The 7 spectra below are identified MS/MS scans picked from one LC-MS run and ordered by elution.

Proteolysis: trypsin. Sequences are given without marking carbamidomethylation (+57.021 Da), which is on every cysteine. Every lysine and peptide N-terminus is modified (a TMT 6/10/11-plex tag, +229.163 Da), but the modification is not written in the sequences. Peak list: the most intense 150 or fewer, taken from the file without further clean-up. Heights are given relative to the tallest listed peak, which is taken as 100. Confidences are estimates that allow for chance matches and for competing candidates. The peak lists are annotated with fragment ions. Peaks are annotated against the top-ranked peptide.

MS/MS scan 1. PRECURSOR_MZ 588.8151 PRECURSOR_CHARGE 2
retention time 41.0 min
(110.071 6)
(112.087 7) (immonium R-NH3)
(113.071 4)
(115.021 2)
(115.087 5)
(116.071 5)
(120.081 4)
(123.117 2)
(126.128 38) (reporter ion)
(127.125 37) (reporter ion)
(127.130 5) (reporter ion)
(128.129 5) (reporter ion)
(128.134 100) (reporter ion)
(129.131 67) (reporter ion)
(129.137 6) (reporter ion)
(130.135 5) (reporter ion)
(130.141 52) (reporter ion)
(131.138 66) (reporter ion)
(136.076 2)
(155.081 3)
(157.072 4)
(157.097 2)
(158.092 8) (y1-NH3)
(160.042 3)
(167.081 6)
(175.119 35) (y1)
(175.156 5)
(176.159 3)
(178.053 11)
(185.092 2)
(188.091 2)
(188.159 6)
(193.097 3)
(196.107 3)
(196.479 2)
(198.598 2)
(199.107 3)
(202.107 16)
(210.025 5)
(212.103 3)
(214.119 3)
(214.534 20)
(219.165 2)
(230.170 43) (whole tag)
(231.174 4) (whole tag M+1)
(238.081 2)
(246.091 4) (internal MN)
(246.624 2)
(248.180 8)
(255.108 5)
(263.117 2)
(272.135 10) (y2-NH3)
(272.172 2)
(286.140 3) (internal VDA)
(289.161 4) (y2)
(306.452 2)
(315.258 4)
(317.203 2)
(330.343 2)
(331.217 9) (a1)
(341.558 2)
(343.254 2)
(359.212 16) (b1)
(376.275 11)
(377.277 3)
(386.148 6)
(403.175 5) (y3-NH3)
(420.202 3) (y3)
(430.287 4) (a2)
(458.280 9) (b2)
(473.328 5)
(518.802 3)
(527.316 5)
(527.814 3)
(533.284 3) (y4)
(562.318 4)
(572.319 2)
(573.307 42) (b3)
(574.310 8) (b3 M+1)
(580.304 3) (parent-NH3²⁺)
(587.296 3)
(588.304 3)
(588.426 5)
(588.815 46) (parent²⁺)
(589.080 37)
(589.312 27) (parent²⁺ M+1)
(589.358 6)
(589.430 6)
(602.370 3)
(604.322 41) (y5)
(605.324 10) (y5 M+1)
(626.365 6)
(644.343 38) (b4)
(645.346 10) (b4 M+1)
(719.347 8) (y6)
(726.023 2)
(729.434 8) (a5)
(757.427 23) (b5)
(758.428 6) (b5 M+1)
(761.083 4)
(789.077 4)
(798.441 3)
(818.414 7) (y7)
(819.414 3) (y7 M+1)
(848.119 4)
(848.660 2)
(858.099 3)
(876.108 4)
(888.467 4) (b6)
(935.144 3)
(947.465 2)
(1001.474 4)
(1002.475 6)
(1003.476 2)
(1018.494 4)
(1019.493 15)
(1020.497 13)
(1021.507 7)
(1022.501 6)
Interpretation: EVDAIMNR
Assignment confidence: almost certain, 99%
Lower-ranked matches: none close
Calculated mass: 1175.6171 Da
Precursor error: -1.3 ppm
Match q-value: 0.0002
Neutral mass: 1175.616 Da

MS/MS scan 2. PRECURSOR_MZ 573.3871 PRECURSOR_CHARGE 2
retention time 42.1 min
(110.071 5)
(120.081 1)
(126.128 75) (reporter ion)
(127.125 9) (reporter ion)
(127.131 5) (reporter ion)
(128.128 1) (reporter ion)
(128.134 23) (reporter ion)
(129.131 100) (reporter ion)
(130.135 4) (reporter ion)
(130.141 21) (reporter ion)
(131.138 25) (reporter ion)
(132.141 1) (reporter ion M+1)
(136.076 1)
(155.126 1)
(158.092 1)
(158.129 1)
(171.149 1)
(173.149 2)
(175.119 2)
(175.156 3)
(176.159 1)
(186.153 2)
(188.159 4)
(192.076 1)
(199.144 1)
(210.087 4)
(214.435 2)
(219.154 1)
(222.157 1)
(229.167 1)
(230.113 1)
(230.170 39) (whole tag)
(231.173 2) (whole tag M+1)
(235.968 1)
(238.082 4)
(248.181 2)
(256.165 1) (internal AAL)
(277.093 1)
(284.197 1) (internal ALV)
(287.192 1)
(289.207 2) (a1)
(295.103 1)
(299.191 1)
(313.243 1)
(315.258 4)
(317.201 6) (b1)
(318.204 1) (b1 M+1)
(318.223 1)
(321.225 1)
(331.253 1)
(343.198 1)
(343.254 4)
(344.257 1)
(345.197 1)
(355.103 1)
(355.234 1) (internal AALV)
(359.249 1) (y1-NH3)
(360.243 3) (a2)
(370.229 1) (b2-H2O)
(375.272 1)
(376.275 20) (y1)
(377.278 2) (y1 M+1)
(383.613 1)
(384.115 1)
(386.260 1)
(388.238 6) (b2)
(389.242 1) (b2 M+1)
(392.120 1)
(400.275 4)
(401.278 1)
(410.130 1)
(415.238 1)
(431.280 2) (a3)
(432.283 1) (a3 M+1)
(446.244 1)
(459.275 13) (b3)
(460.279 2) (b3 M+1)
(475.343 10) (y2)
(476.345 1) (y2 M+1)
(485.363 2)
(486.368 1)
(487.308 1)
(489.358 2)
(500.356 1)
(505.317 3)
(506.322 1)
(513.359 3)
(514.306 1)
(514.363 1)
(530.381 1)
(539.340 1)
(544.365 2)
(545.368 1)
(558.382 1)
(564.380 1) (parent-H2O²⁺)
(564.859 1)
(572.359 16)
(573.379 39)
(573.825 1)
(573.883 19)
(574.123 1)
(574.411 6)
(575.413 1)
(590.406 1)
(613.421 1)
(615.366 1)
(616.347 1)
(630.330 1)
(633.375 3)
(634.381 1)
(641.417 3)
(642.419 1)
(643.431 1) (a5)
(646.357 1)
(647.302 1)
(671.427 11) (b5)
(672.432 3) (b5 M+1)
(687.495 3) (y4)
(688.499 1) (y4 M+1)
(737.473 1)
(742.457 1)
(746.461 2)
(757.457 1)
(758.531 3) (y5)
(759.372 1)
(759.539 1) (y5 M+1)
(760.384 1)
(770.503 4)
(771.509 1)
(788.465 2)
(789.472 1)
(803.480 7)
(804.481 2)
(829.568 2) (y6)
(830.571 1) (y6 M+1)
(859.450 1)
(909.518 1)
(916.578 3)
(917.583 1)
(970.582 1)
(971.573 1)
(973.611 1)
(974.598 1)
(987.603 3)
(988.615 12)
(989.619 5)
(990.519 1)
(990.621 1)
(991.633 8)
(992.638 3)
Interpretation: SAALVVK
Assignment confidence: highly likely, 90%
Lower-ranked matches: none close
Calculated mass: 1144.7585 Da
Precursor error: +1.0 ppm
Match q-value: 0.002
Neutral mass: 1144.760 Da

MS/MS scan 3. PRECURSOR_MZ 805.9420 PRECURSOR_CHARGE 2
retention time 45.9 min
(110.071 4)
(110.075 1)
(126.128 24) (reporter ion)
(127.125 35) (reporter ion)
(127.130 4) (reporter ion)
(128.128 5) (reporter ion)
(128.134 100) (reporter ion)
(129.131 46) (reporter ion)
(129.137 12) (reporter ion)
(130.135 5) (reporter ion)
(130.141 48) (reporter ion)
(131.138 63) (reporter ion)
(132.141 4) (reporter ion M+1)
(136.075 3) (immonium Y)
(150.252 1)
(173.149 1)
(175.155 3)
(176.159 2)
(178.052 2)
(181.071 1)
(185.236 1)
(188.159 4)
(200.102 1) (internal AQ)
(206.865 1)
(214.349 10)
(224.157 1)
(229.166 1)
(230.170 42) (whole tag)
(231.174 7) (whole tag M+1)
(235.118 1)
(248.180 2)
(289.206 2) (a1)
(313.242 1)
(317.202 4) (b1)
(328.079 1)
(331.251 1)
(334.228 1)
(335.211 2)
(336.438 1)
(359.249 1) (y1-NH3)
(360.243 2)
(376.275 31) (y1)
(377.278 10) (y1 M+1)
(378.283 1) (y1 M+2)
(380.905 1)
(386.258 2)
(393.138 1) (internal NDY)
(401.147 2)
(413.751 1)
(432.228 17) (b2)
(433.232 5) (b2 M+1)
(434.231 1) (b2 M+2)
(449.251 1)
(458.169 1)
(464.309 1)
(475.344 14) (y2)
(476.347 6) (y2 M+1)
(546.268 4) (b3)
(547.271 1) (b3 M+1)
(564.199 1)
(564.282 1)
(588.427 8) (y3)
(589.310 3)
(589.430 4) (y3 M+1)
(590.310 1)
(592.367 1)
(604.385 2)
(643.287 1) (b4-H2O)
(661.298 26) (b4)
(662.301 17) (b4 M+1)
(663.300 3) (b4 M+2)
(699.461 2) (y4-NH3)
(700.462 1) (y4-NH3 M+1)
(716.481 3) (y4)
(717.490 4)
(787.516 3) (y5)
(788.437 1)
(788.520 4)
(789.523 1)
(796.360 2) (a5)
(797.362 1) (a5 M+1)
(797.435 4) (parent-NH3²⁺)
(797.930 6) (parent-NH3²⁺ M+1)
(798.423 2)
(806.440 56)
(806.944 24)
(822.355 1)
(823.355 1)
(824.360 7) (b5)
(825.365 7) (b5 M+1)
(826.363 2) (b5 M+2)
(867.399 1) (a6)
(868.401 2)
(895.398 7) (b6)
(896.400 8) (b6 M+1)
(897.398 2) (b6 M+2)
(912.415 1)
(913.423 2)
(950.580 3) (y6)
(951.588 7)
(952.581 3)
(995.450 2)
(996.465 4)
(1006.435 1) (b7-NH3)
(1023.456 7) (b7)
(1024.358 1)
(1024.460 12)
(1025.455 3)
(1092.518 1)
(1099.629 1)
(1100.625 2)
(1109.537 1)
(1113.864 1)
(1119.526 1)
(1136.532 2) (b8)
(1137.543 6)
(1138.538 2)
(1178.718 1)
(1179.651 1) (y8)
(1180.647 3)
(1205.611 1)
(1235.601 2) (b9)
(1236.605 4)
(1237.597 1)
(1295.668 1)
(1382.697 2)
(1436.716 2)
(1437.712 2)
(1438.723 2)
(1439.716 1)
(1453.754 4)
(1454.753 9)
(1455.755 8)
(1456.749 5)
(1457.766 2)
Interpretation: SDNDYAQLVK
Assignment confidence: almost certain, 99%
Lower-ranked matches: none close
Calculated mass: 1609.8717 Da
Precursor error: -1.4 ppm
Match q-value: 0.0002
Neutral mass: 1609.869 Da

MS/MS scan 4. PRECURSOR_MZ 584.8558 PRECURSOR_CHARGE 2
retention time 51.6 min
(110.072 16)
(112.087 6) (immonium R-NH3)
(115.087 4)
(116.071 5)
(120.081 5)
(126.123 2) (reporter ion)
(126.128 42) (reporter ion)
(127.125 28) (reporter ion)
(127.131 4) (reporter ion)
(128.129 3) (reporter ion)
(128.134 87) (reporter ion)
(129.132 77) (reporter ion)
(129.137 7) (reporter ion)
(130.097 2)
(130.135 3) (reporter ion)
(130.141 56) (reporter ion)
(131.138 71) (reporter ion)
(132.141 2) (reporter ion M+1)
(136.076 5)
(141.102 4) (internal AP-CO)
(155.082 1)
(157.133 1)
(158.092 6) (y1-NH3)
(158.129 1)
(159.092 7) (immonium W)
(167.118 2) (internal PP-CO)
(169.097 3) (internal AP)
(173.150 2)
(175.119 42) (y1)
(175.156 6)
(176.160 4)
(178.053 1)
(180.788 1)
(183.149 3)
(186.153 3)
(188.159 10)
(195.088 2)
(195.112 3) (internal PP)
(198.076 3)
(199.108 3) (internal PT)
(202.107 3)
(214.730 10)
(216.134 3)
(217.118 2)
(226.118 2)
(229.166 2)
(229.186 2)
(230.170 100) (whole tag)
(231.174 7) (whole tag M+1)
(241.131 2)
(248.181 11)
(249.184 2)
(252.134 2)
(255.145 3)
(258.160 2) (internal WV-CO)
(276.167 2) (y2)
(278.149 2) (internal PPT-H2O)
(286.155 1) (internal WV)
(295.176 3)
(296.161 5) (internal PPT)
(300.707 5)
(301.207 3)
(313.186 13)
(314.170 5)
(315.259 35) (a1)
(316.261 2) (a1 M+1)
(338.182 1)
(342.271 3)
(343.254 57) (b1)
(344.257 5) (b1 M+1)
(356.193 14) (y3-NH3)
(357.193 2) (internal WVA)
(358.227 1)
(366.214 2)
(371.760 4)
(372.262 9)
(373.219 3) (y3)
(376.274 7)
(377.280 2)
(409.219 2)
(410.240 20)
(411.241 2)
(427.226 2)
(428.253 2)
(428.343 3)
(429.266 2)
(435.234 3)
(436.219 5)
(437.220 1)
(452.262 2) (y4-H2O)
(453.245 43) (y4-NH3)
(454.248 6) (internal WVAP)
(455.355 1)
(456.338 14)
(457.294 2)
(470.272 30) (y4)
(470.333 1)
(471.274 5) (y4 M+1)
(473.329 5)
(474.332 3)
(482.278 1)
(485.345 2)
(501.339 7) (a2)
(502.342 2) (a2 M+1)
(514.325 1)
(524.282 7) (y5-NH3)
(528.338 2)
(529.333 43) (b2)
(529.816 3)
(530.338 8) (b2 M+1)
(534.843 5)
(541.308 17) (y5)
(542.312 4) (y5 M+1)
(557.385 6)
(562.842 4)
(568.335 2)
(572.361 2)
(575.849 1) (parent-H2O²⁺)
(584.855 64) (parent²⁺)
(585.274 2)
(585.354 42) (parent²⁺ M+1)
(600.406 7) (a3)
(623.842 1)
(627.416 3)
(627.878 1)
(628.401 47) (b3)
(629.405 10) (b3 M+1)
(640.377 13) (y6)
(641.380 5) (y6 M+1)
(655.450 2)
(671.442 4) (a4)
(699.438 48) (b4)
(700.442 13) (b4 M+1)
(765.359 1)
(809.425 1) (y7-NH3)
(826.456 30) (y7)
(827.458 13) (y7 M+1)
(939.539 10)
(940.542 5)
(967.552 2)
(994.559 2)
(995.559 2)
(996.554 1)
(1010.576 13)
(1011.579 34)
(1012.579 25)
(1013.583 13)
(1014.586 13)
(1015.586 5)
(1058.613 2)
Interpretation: LWVAPPTR
Assignment confidence: almost certain, 99%
Lower-ranked matches: none close
Calculated mass: 1167.6967 Da
Precursor error: +0.3 ppm
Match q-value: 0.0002
Neutral mass: 1167.697 Da

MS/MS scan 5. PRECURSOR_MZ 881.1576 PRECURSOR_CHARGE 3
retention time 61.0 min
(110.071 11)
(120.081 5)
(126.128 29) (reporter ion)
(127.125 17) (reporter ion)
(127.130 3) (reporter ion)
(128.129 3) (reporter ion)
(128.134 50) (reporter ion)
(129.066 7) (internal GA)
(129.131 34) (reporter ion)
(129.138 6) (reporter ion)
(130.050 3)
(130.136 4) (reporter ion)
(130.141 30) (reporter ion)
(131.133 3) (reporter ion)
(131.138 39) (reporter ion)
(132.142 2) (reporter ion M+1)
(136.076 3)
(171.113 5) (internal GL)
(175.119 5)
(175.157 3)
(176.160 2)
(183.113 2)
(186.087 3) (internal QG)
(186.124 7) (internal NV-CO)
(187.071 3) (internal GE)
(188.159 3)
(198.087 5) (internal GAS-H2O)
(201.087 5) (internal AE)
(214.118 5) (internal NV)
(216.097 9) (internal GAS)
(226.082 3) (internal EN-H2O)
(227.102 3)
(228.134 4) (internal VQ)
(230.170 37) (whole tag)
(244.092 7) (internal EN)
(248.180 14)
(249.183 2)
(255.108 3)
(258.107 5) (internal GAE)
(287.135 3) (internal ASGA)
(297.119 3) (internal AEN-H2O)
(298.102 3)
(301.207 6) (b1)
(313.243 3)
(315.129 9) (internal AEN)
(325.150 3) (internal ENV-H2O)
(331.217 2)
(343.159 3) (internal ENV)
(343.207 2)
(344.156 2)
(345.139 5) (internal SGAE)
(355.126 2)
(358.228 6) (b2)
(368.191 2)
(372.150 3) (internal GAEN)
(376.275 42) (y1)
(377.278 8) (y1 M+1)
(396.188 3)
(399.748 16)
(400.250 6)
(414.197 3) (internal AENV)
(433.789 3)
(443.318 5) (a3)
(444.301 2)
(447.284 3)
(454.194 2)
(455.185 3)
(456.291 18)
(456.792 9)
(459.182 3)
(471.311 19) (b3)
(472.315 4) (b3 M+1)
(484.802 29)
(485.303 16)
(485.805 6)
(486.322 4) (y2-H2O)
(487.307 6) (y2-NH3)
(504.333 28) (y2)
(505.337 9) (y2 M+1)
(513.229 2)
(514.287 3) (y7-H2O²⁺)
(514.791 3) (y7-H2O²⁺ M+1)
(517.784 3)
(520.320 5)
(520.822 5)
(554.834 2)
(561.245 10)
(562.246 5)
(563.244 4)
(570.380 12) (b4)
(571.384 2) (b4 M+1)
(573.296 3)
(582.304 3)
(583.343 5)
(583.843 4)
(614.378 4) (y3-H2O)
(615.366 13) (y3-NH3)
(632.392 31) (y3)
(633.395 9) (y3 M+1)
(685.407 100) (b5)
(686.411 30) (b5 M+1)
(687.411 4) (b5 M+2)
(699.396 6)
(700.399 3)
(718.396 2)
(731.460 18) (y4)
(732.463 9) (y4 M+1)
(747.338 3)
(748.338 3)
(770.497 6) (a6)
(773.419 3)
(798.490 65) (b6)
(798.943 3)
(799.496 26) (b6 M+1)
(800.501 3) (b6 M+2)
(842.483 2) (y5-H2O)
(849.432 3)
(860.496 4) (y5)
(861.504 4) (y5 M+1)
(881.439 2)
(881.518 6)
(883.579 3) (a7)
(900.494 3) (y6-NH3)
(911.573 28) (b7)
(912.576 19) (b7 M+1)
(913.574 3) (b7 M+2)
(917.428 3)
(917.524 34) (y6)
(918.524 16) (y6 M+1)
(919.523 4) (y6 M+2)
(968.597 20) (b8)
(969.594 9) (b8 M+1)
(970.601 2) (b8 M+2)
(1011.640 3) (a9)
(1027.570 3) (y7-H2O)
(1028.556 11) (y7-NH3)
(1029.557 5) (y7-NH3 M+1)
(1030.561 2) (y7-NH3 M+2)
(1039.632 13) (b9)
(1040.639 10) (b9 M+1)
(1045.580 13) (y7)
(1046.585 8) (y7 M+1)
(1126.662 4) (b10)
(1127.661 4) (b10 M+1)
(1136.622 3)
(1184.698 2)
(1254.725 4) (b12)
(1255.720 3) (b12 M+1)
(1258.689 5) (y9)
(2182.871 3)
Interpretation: AGLVDILGASGAENVQGEVQQK
Assignment confidence: almost certain, 99%
Lower-ranked matches: none close
Calculated mass: 2640.4488 Da
Precursor error: +0.8 ppm
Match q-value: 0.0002
Neutral mass: 2640.451 Da

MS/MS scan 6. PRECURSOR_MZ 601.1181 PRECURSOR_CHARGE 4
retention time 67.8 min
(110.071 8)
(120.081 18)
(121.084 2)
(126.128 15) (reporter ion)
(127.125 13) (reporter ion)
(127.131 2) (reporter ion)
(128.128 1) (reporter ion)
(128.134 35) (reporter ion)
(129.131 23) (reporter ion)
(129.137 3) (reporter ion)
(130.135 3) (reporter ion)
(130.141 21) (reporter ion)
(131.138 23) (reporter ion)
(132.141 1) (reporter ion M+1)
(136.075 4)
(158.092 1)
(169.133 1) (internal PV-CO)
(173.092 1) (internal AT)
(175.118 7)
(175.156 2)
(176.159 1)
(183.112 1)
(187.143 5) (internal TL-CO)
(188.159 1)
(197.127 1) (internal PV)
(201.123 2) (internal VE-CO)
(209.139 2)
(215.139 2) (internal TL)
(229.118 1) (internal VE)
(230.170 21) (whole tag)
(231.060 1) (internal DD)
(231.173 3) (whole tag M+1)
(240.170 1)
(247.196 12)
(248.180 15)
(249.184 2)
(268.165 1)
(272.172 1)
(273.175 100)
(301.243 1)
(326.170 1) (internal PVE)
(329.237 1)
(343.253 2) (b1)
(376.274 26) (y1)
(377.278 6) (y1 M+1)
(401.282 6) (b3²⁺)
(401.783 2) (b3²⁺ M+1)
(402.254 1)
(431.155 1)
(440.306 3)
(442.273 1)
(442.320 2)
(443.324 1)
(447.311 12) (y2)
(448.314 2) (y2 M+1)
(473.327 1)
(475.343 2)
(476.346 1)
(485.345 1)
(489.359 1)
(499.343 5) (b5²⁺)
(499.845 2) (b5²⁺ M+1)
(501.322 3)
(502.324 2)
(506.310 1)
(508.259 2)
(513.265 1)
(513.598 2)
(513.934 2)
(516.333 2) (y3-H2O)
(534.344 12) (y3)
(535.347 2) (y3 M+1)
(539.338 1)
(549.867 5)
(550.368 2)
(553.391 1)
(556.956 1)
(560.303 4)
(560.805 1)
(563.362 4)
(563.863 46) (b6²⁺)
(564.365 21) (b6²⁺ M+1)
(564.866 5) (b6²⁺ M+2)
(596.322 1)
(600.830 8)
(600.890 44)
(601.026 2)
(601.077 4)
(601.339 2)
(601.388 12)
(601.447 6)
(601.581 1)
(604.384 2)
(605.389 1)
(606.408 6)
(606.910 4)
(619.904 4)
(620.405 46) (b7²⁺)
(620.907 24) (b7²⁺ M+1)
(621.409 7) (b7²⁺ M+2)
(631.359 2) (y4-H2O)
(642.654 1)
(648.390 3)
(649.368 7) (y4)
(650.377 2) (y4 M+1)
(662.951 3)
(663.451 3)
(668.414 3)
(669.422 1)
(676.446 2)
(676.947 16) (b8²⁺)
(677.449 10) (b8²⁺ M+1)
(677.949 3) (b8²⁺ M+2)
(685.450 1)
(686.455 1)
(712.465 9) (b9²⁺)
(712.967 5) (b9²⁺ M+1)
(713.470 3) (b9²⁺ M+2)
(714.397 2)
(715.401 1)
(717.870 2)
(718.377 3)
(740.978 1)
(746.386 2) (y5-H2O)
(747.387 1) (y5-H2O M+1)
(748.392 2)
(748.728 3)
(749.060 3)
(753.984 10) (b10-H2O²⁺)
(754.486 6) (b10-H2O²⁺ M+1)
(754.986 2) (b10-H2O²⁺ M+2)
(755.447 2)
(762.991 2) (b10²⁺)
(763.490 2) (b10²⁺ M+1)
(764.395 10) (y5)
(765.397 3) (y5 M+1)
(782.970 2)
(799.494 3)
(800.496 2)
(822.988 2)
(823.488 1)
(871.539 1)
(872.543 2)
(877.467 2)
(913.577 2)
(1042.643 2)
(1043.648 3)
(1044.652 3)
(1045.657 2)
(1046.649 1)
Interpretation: LTKPVELIATLDDSAK
Assignment confidence: almost certain, 99%
Lower-ranked matches: none close
Calculated mass: 2400.4448 Da
Precursor error: -0.6 ppm
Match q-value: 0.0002
Neutral mass: 2400.443 Da

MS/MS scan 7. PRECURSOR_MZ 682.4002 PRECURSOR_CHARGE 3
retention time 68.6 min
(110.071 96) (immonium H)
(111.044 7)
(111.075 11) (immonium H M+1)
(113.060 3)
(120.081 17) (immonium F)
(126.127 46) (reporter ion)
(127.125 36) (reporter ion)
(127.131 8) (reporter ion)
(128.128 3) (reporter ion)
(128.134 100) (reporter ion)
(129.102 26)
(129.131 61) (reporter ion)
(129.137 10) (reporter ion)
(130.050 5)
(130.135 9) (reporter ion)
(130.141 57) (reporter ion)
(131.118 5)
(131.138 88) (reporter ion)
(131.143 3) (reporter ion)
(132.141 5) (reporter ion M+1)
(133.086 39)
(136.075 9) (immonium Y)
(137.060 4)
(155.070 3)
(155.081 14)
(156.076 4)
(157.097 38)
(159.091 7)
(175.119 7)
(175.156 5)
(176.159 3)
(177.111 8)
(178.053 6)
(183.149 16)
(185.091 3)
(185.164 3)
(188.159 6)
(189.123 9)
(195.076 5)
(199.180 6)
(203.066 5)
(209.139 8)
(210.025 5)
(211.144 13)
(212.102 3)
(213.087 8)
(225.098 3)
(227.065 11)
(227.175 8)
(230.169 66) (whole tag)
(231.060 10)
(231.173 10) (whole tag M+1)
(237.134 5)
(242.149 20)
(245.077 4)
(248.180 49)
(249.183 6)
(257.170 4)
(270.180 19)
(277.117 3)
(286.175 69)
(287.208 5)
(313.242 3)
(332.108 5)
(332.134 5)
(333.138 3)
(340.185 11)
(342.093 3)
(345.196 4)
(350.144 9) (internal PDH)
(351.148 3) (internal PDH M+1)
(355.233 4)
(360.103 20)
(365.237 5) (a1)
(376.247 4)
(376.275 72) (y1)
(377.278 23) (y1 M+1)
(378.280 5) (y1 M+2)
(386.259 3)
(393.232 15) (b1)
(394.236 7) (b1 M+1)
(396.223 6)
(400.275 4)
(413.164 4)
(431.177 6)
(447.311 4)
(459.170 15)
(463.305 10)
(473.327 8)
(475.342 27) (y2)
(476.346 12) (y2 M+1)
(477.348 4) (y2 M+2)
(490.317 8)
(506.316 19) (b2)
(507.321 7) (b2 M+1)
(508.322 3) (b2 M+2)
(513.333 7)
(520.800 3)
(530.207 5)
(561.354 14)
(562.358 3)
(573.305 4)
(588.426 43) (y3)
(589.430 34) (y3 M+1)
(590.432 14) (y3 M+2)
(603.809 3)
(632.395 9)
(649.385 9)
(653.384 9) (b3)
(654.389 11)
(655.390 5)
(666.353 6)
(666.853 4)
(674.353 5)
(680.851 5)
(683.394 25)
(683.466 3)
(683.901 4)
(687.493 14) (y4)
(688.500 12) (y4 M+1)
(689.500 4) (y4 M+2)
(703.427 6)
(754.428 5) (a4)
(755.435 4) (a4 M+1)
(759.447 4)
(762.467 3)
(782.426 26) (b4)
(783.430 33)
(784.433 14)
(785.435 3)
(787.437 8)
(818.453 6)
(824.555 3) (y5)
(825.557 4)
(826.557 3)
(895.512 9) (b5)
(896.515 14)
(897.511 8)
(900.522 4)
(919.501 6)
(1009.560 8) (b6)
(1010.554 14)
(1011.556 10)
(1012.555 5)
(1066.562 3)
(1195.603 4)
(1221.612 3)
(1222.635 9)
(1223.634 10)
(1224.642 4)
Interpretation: YIFELNPDHVLVK
Assignment confidence: almost certain, 99%
Lower-ranked matches: none close
Calculated mass: 2044.1763 Da
Precursor error: +1.2 ppm
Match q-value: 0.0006
Neutral mass: 2044.179 Da